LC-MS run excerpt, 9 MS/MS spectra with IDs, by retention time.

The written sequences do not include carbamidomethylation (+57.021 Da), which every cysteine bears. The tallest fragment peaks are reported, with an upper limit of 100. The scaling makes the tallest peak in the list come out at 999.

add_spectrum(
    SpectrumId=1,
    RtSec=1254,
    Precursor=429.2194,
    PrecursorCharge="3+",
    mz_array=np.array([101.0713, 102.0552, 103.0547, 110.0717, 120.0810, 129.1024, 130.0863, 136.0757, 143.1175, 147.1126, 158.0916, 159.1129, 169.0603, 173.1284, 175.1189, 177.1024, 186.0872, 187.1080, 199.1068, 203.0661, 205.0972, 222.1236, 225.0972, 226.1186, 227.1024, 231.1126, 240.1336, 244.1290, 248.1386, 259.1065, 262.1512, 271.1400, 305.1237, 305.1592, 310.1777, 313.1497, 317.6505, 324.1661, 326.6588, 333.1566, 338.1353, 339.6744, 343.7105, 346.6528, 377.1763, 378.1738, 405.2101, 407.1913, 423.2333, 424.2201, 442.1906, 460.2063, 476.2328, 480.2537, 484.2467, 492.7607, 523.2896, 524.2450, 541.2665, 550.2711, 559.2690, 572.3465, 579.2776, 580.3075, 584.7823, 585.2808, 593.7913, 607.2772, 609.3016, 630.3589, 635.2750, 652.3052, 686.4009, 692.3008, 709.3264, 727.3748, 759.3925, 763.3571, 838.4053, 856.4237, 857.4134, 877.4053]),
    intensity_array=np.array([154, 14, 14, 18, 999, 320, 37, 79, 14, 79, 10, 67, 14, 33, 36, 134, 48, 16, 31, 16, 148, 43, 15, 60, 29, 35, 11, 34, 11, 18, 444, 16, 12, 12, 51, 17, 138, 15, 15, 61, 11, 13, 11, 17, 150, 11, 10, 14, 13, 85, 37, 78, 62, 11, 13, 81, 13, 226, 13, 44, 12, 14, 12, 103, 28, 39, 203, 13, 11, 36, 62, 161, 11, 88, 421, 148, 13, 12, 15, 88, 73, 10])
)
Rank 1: VSDKEFGVNYK
Conf.: confident, 99%
Lower-ranked matches: none in contention
Error: +1.1 ppm | Explained intensity: 55% | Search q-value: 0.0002
Fragment annotation: y1 at 147.1126, y2 at 310.1777, y3 at 424.2201, y4 at 523.2896, y4^2+ at 262.1512, y5 at 580.3075, y6 at 727.3748, y7 at 856.4237, y8^2+ at 492.7607, y9^2+ at 550.2711, y10^2+ at 593.7913, b2 at 187.1080, b5 at 559.2690, b7 at 763.3571, y1-H2O at 129.1024, y1-NH3 at 130.0863, y3-NH3 at 407.1913, y7-H2O at 838.4053, y8-NH3^2+ at 484.2467, y10-H2O^2+ at 584.7823, y10-NH3^2+ at 585.2808, b5-H2O at 541.2665, a2 at 159.1129, int SD at 203.0661, int DK at 244.1290, int GVN at 271.1400, int KEF at 405.2101, int SDKE at 460.2063, Imm-E at 102.0552, Imm-F at 120.0810, Imm-Y at 136.0757
Probably mixed in: FGQFDSR/2 at m/z 428.70, with y1 at 175.1189, b2 at 205.0972, b3 at 333.1566, y3 at 377.1763, y4 at 524.2450, y5 at 652.3052, y6 at 709.3264

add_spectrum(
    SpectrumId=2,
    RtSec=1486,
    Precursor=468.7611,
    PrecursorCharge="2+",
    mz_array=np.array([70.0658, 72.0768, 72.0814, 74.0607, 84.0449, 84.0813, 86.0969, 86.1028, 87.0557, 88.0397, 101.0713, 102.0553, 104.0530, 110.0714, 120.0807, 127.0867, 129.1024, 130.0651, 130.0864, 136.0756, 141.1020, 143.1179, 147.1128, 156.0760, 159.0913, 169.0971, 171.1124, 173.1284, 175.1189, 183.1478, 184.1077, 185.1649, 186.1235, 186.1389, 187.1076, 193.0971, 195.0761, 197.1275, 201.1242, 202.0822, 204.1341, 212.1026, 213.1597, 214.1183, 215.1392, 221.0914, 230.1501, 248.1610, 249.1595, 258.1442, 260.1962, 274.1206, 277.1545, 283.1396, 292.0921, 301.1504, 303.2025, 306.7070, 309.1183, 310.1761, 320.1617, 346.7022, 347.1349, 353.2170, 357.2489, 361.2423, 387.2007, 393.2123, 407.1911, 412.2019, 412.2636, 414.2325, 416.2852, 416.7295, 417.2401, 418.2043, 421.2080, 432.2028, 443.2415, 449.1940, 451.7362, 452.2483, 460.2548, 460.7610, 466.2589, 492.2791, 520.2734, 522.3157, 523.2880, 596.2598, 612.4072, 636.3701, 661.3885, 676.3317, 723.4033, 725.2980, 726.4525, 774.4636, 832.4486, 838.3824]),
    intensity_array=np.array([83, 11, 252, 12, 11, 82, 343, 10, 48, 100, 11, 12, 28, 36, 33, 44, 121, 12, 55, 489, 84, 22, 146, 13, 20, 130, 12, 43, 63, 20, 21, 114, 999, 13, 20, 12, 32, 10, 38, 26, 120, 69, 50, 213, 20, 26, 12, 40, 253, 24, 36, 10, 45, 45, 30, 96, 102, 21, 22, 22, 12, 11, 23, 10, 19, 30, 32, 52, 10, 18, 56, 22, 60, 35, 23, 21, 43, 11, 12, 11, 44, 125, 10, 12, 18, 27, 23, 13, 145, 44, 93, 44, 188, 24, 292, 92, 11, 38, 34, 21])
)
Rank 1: NVSIGYVGK
Conf.: confident, 99%
Lower-ranked matches: none in contention
Error: +0.0 ppm | Explained intensity: 58% | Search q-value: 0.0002
Fragment annotation: y1 at 147.1128, y2 at 204.1341, y3 at 303.2025, y5 at 523.2880, y6 at 636.3701, y7 at 723.4033, b2 at 214.1183, b3 at 301.1504, b4 at 414.2325, y1-H2O at 129.1024, y1-NH3 at 130.0864, y2-NH3 at 187.1076, y6-NH3^2+ at 310.1761, b3-H2O at 283.1396, a1 at 87.0557, a2 at 186.1235, int IG-CO at 143.1179, int IG at 171.1124, int SI-CO at 173.1284, int GY-CO at 193.0971, int SI at 201.1242, int GY at 221.0914, int SIG at 258.1442, int GYV at 320.1617, int SIGY at 421.2080, Imm-V at 72.0814, Imm-K-NH3 at 84.0813, Imm-L/I at 86.0969, Imm-Y at 136.0756

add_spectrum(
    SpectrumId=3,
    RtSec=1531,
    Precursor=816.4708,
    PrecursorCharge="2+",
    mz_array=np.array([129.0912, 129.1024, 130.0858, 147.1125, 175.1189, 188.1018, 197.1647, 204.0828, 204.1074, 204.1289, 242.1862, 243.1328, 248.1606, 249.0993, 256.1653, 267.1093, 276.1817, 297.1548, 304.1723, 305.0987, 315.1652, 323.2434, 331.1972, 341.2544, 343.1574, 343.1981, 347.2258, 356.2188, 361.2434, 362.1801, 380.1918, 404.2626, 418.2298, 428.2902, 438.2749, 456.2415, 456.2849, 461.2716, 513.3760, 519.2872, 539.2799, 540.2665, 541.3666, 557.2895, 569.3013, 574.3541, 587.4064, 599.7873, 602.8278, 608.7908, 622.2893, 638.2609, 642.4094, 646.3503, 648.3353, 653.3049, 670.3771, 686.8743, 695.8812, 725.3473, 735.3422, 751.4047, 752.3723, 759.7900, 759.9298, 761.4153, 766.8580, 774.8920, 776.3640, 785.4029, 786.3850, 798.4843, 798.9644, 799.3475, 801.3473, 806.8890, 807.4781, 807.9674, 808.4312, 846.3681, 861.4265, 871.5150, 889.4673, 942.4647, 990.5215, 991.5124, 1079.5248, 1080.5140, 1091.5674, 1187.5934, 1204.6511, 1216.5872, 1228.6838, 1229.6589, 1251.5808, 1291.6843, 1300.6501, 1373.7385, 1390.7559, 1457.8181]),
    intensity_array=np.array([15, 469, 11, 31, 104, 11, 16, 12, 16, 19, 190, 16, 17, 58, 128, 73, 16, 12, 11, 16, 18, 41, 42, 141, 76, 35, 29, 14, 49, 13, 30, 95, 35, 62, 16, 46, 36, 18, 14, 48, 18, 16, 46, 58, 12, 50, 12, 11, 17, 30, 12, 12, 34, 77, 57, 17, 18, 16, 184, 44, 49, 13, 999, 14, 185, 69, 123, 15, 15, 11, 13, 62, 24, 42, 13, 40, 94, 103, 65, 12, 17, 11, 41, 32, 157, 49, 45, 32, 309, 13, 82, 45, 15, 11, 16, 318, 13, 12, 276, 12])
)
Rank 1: IKVSLTTQLEDTKR
Conf.: confident, 99%
Lower-ranked matches: none in contention
Error: +1.0 ppm | Explained intensity: 44% | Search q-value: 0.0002
Fragment annotation: y1 at 175.1189, y3 at 404.2626, y4 at 519.2872, y5 at 648.3353, y6 at 761.4153, y7 at 889.4673, y8 at 990.5215, y9 at 1091.5674, y10 at 1204.6511, y10^2+ at 602.8278, y11 at 1291.6843, y11^2+ at 646.3503, y12 at 1390.7559, y12^2+ at 695.8812, y13^2+ at 759.9298, b2 at 242.1862, b3 at 341.2544, b4 at 428.2902, b5 at 541.3666, b6 at 642.4094, b8 at 871.5150, b11 at 1228.6838, b13 at 1457.8181, y12-NH3 at 1373.7385, y12-H2O^2+ at 686.8743, y13-NH3^2+ at 751.4047, b3-H2O at 323.2434, a5 at 513.3760, precursor-NH3^2+ at 807.9674, int LE at 243.1328, int TQL at 343.1981

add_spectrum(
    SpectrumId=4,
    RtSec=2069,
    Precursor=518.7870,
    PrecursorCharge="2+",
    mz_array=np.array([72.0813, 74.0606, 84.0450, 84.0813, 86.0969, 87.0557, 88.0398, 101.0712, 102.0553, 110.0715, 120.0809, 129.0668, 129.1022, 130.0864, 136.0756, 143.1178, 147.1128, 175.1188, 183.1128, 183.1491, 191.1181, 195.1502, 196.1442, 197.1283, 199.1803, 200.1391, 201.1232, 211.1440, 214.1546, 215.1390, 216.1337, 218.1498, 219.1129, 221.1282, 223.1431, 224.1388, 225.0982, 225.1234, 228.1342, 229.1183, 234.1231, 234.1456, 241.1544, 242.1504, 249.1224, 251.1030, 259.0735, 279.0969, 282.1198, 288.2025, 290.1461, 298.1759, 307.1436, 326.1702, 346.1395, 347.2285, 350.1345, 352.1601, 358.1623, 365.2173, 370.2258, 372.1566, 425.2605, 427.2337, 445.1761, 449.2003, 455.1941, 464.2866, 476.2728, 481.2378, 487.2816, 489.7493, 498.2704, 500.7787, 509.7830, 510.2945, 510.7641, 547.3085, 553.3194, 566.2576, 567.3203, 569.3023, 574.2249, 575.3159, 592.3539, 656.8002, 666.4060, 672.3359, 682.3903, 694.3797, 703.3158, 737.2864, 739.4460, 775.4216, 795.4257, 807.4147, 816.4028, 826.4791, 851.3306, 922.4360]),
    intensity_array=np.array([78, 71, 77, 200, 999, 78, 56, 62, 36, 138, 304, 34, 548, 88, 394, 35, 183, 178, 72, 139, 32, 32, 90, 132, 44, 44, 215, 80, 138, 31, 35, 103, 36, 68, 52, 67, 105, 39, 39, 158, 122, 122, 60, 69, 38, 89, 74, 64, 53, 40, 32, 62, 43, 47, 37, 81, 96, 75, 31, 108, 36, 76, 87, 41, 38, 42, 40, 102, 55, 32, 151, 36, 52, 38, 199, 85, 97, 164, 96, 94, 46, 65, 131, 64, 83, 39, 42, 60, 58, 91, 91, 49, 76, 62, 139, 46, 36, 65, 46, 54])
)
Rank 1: QLTFAEISK
Conf.: confident, 99%
Lower-ranked matches: none in contention
Error: -0.6 ppm | Explained intensity: 41% | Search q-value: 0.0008
Fragment annotation: y1 at 147.1128, y2 at 234.1456, y3 at 347.2285, y4 at 476.2728, y5 at 547.3085, y6 at 694.3797, y7 at 795.4257, b2 at 242.1504, y1-H2O at 129.1022, y1-NH3 at 130.0864, y2-H2O at 216.1337, b2-H2O at 224.1388, b2-NH3 at 225.1234, b3-NH3 at 326.1702, b6-H2O at 672.3359, a1 at 101.0712, a2 at 214.1546, precursor-H2O^2+ at 509.7830, int TFAE at 449.2003, Imm-T at 74.0606, Imm-E-H2O at 84.0450, Imm-K-NH3 at 84.0813, Imm-L/I at 86.0969, Imm-E at 102.0553, Imm-F at 120.0809
Probably mixed in: SHGYEYNIQVFAK/3 at m/z 519.26, with y2 at 218.1498, b2 at 225.0982, b3 at 282.1198, y3 at 365.2173, y4 at 464.2866, b5 at 574.2249, b6 at 737.2864, b7 at 851.3306

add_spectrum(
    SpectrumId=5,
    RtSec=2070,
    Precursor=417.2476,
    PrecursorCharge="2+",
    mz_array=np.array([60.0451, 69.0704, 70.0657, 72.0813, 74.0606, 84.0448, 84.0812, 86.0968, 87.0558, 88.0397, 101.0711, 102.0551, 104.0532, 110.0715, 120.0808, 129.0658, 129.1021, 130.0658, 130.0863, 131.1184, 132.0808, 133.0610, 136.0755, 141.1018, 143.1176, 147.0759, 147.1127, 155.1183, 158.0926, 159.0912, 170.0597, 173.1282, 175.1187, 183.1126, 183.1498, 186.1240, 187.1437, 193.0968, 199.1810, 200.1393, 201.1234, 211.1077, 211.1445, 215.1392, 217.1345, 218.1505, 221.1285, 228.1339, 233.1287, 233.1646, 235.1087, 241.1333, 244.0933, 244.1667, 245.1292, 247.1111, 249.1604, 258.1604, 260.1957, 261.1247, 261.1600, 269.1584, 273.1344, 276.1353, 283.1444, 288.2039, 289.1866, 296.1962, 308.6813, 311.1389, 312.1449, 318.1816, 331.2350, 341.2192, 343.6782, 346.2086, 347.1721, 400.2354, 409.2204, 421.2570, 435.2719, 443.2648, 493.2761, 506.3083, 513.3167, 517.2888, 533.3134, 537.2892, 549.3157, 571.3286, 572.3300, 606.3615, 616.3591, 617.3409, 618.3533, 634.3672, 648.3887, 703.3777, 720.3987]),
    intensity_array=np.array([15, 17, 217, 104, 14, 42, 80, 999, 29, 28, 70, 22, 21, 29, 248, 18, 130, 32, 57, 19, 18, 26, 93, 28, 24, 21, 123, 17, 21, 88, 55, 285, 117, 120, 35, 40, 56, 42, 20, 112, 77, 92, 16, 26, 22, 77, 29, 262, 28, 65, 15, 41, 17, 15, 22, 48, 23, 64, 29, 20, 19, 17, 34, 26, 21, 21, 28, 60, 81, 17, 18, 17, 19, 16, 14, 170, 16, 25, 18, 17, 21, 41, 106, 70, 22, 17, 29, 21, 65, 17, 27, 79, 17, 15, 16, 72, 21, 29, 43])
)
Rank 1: LNLFGAAK
Conf.: confident, 99%
Lower-ranked matches: none in contention
Error: -0.0 ppm | Explained intensity: 51% | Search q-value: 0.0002
Fragment annotation: y1 at 147.1127, y2 at 218.1505, y3 at 289.1866, y4 at 346.2086, y5 at 493.2761, y6 at 606.3615, y7 at 720.3987, b2 at 228.1339, b3 at 341.2192, y1-H2O at 129.1021, y1-NH3 at 130.0863, y2-NH3 at 201.1234, y7-NH3 at 703.3777, b2-NH3 at 211.1077, a2 at 200.1393, int GA-CO at 101.0711, int GA at 129.0658, int LF-CO at 233.1646, int LF at 261.1600, int FGA at 276.1353, int LFG at 318.1816, int FGAA at 347.1721, Imm-K-NH3 at 84.0812, Imm-L/I at 86.0968, Imm-N at 87.0558, Imm-F at 120.0808

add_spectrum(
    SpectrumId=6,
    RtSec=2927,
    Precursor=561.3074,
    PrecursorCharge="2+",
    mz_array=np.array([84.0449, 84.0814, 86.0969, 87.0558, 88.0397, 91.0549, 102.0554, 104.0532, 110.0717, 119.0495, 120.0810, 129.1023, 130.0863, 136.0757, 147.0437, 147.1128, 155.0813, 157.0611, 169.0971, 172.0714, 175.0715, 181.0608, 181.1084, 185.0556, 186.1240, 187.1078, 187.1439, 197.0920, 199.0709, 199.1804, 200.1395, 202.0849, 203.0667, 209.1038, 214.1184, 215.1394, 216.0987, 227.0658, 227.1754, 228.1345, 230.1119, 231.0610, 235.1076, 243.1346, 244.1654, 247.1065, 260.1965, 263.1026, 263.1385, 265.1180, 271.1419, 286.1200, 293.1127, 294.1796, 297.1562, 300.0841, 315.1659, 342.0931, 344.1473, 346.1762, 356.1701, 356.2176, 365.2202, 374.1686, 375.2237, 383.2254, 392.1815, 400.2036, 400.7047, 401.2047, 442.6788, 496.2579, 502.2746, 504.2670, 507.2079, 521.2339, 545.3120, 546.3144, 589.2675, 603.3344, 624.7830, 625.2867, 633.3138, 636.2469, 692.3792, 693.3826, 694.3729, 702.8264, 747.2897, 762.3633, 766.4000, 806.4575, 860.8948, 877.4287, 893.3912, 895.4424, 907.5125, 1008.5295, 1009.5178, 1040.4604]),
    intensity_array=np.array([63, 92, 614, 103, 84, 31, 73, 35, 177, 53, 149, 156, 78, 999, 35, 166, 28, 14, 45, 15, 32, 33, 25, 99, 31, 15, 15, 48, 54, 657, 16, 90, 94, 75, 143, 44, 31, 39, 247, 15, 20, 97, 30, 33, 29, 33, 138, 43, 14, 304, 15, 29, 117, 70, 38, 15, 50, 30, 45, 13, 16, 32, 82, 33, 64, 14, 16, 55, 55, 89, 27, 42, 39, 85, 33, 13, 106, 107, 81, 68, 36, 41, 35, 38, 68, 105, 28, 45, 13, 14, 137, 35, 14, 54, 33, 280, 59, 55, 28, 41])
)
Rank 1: LLEYVEDLK
Conf.: confident, 99%
Lower-ranked matches: none in contention
Error: -1.2 ppm | Explained intensity: 59% | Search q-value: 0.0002
Fragment annotation: y1 at 147.1128, y2 at 260.1965, y3 at 375.2237, y4 at 504.2670, y5 at 603.3344, y6 at 766.4000, y7 at 895.4424, y8 at 1008.5295, b2 at 227.1754, b3 at 356.2176, y1-H2O at 129.1023, y1-NH3 at 130.0863, y7-H2O at 877.4287, y8-NH3^2+ at 496.2579, a2 at 199.1804, int LE-CO at 215.1394, int LE at 243.1346, int YV at 263.1385, int EY-CO at 265.1180, int EY at 293.1127, int VED at 344.1473, int EYV-H2O at 374.1686, int EYV at 392.1815, int YVED at 507.2079, Imm-E-H2O at 84.0449, Imm-K-NH3 at 84.0814, Imm-L/I at 86.0969, Imm-D at 88.0397, Imm-E at 102.0554, Imm-Y at 136.0757

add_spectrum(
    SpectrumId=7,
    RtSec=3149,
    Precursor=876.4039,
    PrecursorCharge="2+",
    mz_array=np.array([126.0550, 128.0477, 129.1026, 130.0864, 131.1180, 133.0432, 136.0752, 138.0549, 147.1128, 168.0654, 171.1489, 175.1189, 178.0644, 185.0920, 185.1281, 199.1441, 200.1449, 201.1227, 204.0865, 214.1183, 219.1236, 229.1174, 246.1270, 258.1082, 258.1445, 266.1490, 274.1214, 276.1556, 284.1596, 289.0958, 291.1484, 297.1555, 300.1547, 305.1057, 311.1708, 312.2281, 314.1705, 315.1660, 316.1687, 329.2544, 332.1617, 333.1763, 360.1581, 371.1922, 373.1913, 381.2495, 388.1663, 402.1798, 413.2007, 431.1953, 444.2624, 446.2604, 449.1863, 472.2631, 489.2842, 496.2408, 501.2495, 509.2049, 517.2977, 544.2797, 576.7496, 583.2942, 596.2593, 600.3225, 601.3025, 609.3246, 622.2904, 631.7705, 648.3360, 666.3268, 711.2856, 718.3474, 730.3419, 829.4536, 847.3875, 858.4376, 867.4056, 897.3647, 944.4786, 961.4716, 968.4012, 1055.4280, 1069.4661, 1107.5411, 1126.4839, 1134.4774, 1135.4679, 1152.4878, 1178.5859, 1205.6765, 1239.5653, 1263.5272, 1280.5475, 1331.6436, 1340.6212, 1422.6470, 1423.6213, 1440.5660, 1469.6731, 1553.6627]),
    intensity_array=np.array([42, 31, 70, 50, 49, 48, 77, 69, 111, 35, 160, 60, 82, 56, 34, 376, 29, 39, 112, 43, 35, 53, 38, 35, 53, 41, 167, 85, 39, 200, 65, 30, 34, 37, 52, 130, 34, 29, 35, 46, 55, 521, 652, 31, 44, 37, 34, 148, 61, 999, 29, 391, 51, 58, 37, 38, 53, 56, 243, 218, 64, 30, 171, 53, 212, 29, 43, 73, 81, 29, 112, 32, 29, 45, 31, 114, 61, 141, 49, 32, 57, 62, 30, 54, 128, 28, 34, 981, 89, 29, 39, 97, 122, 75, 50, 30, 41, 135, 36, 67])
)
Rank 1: VVLCQPSAWDFCNR
Conf.: confident, 99%
Lower-ranked matches: none in contention
Error: +0.7 ppm | Explained intensity: 34% | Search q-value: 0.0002
Fragment annotation: y1 at 175.1189, y3 at 449.1863, y4 at 596.2593, y5 at 711.2856, y6 at 897.3647, y7 at 968.4012, y8 at 1055.4280, y9 at 1152.4878, y9^2+ at 576.7496, y10 at 1280.5475, y11 at 1440.5660, y12 at 1553.6627, b2 at 199.1441, b3 at 312.2281, b4 at 472.2631, b5 at 600.3225, y9-H2O at 1134.4774, y9-NH3 at 1135.4679, y10-NH3 at 1263.5272, y10-H2O^2+ at 631.7705, b5-NH3 at 583.2942, a2 at 171.1489, a4 at 444.2624, precursor-H2O^2+ at 867.4056, int VLC at 373.1913, int LCQ at 402.1798, int VLCQ at 501.2495, Imm-C(cam) at 133.0432, b2 M+1 at 200.1449

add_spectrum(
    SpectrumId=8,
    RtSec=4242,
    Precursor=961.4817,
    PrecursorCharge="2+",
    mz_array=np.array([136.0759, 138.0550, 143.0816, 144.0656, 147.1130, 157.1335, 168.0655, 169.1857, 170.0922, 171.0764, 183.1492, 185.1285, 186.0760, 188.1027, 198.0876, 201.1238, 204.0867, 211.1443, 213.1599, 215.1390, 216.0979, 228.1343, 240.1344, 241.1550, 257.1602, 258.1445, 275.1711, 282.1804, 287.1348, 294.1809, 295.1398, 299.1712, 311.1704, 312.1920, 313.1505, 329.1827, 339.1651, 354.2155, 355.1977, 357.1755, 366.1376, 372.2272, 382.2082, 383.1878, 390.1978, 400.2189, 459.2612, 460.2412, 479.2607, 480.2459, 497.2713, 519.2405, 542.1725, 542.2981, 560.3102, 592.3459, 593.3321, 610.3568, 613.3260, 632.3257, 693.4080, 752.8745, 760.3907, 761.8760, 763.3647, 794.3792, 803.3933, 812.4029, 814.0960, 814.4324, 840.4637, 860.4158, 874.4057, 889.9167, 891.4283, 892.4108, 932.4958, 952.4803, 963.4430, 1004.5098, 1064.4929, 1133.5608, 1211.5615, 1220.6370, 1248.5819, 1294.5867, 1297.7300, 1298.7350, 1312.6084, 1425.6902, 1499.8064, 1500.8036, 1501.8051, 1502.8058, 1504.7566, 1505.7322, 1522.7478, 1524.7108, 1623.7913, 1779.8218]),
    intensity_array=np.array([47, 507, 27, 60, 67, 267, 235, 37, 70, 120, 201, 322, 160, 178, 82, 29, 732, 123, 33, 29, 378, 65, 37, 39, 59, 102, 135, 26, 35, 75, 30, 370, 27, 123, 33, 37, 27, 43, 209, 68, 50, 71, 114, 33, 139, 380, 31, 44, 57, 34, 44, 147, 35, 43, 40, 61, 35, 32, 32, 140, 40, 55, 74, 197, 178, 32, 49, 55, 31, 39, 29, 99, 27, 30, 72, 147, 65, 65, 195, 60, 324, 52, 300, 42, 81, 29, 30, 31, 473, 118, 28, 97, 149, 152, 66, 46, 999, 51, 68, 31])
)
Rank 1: ALNTPITFTAEMLEDQK
Conf.: confident, 99%
Lower-ranked matches: none in contention
Error: -0.7 ppm | Explained intensity: 64% | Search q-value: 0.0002
Fragment annotation: y1 at 147.1130, y2 at 275.1711, y3 at 390.1978, y4 at 519.2405, y5 at 632.3257, y6 at 763.3647, y7 at 892.4108, y8 at 963.4430, y9 at 1064.4929, y10 at 1211.5615, y11 at 1312.6084, y12 at 1425.6902, y13 at 1522.7478, y13^2+ at 761.8760, y14 at 1623.7913, y14^2+ at 812.4029, b2 at 185.1285, b3 at 299.1712, b4 at 400.2189, b5 at 497.2713, b6 at 610.3568, y2-H2O at 257.1602, y2-NH3 at 258.1445, y11-H2O at 1294.5867, y13-H2O^2+ at 752.8745, y14-H2O^2+ at 803.3933, y15-H2O^2+ at 860.4158, b4-H2O at 382.2082, b4-NH3 at 383.1878, b5-H2O at 479.2607, b5-NH3 at 480.2459, b6-H2O at 592.3459, b6-NH3 at 593.3321, b8-H2O at 840.4637, a2 at 157.1335, precursor-H2O^2+ at 952.4803, int PI-CO at 183.1492, int NT-CO at 188.1027, int NT-H2O at 198.0876, int PI at 211.1443, int IT at 215.1390, int NT at 216.0979, int LN at 228.1343, int TPI-H2O at 294.1809, int NTP-H2O at 295.1398, int LNT-H2O at 311.1704, int TPI at 312.1920, int NTP at 313.1505, int LNT at 329.1827, int PITF at 459.2612, int PITFT at 560.3102

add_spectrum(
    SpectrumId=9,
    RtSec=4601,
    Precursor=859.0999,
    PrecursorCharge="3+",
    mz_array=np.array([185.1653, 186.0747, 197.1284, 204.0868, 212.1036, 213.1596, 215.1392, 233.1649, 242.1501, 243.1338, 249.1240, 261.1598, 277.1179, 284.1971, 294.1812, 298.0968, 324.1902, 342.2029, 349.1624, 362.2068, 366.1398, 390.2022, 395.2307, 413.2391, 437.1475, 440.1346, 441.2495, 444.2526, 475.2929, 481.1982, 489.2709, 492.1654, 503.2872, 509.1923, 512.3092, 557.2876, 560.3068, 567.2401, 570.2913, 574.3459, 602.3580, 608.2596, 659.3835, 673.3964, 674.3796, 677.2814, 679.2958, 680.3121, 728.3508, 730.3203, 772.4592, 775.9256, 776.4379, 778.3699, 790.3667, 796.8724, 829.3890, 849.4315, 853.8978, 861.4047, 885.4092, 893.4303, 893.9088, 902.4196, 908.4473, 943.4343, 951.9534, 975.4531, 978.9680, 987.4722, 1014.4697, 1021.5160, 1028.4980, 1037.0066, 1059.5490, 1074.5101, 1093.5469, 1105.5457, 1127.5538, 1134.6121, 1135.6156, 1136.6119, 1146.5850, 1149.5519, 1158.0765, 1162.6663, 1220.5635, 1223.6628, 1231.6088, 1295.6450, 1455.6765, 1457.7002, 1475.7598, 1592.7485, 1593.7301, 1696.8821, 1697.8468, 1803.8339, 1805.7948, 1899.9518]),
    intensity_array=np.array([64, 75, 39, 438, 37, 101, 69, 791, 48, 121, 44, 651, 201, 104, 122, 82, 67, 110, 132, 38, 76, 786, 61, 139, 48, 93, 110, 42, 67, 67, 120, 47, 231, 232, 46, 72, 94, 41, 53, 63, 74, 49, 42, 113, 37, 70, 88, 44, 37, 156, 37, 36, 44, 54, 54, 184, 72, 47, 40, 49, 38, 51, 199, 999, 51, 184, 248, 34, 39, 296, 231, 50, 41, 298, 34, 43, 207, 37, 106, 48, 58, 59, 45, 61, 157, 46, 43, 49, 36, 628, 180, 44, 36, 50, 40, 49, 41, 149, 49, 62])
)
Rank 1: LFELVAVPNHCPALANVCEFFK
Conf.: confident, 99%
Lower-ranked matches: none in contention
Error: +0.6 ppm | Explained intensity: 77% | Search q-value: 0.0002
Fragment annotation: y2 at 294.1812, y3 at 441.2495, y4 at 570.2913, y5 at 730.3203, y6 at 829.3890, y7 at 943.4343, y8 at 1014.4697, y9 at 1127.5538, y11 at 1295.6450, y12 at 1455.6765, y13 at 1592.7485, y13^2+ at 796.8724, y14^2+ at 853.8978, y15 at 1803.8339, y15^2+ at 902.4196, y16^2+ at 951.9534, y17^2+ at 987.4722, y18^2+ at 1037.0066, y19^2+ at 1093.5469, y20^2+ at 1158.0765, y21^2+ at 1231.6088, b2 at 261.1598, b3 at 390.2022, b4 at 503.2872, b5 at 602.3580, b6 at 673.3964, b7 at 772.4592, y15-NH3^2+ at 893.9088, y17-NH3^2+ at 978.9680, y18-NH3^2+ at 1028.4980, y20-NH3^2+ at 1149.5519, a2 at 233.1649, a3 at 362.2068, a4 at 475.2929, int LV-CO at 185.1653, int VP at 197.1284, int PN at 212.1036, int LV at 213.1596, int EL-CO at 215.1392, int EL at 243.1338, int FE-CO at 249.1240, int FE at 277.1179, int LVA at 284.1971, int HC at 298.0968, int ELV-H2O at 324.1902, int ELV at 342.2029, int PNH at 349.1624, int ELVA at 413.2391, int CEF at 437.1475, int FELV at 489.2709, int PNHC at 509.1923, int PNHCPA at 677.2814

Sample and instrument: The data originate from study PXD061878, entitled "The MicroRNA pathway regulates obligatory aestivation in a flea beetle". Sample source (organism): Psylliodes chrysocephalus. Experimental condition: material: whole body, adult females (pool of 4). The sample was digested using trypsin. The peptide ions were fragmented by HCD; the mass spectrometer was Q Exactive.